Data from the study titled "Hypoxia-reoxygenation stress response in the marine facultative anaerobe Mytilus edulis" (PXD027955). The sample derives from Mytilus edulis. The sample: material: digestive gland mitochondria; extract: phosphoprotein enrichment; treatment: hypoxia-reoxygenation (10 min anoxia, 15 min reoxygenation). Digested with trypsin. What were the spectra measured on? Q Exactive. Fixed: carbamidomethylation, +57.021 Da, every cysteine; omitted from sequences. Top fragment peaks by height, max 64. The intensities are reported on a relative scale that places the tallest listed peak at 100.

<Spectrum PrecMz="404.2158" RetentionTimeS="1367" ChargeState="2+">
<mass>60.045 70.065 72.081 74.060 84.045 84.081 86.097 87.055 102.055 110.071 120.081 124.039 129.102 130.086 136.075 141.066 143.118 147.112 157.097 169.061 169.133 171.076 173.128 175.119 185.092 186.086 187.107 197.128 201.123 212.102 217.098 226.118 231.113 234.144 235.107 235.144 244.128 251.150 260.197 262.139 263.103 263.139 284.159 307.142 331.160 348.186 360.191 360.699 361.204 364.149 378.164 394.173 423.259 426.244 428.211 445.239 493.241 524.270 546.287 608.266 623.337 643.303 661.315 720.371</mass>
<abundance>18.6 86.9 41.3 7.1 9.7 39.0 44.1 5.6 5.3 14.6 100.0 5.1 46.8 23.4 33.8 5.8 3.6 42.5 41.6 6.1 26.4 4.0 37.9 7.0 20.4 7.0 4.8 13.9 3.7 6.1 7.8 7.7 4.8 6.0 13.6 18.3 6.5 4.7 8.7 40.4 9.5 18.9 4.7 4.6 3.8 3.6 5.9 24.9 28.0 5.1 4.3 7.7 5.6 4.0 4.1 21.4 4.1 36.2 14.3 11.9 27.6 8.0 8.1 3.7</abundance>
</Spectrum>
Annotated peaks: a1 60.05; immonium P 70.07; immonium V 72.08; immonium K-NH3 84.08; y1-H2O 129.10; y1-NH3 130.09; immonium Y 136.08; y1 147.11; a2 157.10; PV-CO internal 169.13; b2 185.09; PV internal 197.13; VY-CO internal 235.14; y2-H2O 244.13; y2 262.14; VY internal 263.14; b3 284.16; PVY internal 360.19; y6 2+ 360.70; y3 361.20; YVD internal 378.16; y4 524.27; b5 546.29; y5 623.34; b6-H2O 643.30; b6 661.32
Likeliest peptide: SPVYVDK
Chance of being right: 99%
Other contenders: none
Chemical formula: C37H58N8O12
Calculated mass: 806.4174 Da
Precursor mass error: -0.5 ppm
Intensity explained: 62%
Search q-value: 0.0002
Order taken from the database: none